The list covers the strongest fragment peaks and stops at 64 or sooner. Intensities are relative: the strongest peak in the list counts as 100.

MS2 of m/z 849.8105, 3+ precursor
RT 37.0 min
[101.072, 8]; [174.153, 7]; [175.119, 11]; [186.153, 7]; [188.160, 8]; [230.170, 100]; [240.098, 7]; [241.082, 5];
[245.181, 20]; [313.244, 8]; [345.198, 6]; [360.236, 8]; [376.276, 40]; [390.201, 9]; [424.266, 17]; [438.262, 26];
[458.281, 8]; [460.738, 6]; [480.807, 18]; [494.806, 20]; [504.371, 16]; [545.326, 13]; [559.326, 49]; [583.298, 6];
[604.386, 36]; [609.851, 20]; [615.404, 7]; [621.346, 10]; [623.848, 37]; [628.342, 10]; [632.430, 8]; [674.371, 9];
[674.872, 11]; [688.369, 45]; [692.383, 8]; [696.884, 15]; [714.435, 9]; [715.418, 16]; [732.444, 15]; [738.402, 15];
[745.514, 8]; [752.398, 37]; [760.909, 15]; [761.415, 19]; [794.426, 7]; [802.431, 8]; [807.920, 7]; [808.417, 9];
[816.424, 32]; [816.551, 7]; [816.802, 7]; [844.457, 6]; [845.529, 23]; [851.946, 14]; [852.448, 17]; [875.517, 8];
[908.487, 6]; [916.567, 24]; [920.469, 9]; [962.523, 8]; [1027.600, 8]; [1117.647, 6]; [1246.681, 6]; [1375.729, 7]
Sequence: (tmt)-C(cam)K(tmt)QLEEEQQALQK(succ)K(tmt)
Est. probability: 90%
Modifications: a TMT 6/10/11-plex tag on the N-terminus, carbamidomethylation on C1, a TMT 6/10/11-plex tag on K2, succinylation on K13 and a TMT 6/10/11-plex tag on K14; Calculated monoisotopic mass: 2546.3983 Da; Error: +4.5 ppm; Matched intensity: 62%; Backbone bonds with an ion: 12 of 13; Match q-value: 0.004; Protein match: Tropomyosin beta chain (Tpm2, P58774); Protein positions: 36-49; Organism: Mus musculus; Precursor neutral mass: 2546.410 Da; Residues whose order the peaks leave open: K2-Q3
Identified fragments:
[101.072, 8] [imm. Q]; [174.153, 7] [none]; [175.119, 11] [none]; [186.153, 7] [none]; [188.160, 8] [none]; [230.170, 100] [whole tag]; [240.098, 7] [none]; [241.082, 5] [none];
[245.181, 20] [none]; [313.244, 8] [none]; [345.198, 6] [none]; [360.236, 8] [none]; [376.276, 40] [y1]; [390.201, 9] [b1]; [424.266, 17] [none]; [438.262, 26] [b3++];
[458.281, 8] [none]; [460.738, 6] [none]; [480.807, 18] [none]; [494.806, 20] [b4++]; [504.371, 16] [none]; [545.326, 13] [none]; [559.326, 49] [b5++]; [583.298, 6] [none];
[604.386, 36] [y2]; [609.851, 20] [none]; [615.404, 7] [none]; [621.346, 10] [none]; [623.848, 37] [b6++]; [628.342, 10] [none]; [632.430, 8] [none]; [674.371, 9] [none];
[674.872, 11] [none]; [688.369, 45] [b7++]; [692.383, 8] [none]; [696.884, 15] [none]; [714.435, 9] [y3-H2O]; [715.418, 16] [y3-NH3]; [732.444, 15] [y3]; [738.402, 15] [none];
[745.514, 8] [none]; [752.398, 37] [b8++]; [760.909, 15] [none]; [761.415, 19] [none]; [794.426, 7] [none]; [802.431, 8] [none]; [807.920, 7] [b9-NH3++]; [808.417, 9] [b9-NH3++ isotope];
[816.424, 32] [b9++]; [816.551, 7] [none]; [816.802, 7] [none]; [844.457, 6] [none]; [845.529, 23] [y4]; [851.946, 14] [b10++]; [852.448, 17] [b10++ isotope]; [875.517, 8] [b3];
[908.487, 6] [b11++]; [916.567, 24] [y5]; [920.469, 9] [none]; [962.523, 8] [none]; [1027.600, 8] [y6-NH3]; [1117.647, 6] [b5]; [1246.681, 6] [b6]; [1375.729, 7] [b7]

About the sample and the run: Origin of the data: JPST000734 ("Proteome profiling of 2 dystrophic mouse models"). The specimen is from Mus musculus. Conditions of this sample: strain: C57BL/6 background; material: tibialis anterior muscle; health: mixed: healthy and Duchenne muscular dystrophy models; time: 16 weeks of age; multiplexed genotypes: wild type, mdx, mdx52 (3 mice each); fraction: IEF fraction 55. Proteolysis was carried out with trypsin. Fragmentation: HCD; instrument: Q Exactive.